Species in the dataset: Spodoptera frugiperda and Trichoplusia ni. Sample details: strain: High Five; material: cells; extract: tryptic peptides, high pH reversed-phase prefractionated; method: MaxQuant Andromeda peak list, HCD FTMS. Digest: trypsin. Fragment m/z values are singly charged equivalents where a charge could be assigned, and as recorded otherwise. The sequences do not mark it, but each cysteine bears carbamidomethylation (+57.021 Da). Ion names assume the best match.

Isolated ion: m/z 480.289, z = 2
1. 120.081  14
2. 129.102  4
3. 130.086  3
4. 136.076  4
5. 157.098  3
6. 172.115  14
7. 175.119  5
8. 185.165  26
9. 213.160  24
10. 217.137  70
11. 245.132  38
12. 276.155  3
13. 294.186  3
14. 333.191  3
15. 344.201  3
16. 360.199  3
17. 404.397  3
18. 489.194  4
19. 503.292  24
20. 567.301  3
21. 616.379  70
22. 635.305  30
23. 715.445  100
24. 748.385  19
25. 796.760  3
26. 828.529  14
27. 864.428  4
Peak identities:
y1 175.119
y4 503.292
y5 616.379
y6 715.445
y7 828.529
b2 245.132
b3 344.201
a2 217.137
internal-LV-28 185.165
internal-LV 213.160
Call: MLVLTNLR
Match confidence: 0.99
Formula: C42H78N12O11S | Bonds covered: 5 of 7 | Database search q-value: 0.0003 | From protein: non-specific serine/threonine protein kinase (LOC113504773, A0A7E5WQI7) | Position in protein: 857-864 | Precursor neutral mass: 958.563 Da